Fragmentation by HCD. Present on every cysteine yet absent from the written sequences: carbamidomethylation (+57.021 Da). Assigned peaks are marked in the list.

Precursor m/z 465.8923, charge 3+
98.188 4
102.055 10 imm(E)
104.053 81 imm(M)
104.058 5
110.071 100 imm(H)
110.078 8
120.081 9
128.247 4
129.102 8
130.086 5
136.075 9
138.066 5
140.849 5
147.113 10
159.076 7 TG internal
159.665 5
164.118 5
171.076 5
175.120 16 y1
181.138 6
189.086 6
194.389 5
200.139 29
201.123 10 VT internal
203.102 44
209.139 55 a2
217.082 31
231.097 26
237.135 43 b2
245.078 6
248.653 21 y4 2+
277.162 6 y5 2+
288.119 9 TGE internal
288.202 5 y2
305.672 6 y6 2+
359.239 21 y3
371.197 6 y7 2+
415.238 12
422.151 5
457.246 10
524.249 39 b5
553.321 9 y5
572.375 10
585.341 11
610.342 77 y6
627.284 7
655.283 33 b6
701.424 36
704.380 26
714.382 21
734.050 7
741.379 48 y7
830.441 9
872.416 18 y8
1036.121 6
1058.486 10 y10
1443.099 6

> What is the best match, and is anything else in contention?
HVTGEMMGGHAIR
Assignment confidence: very high, 99%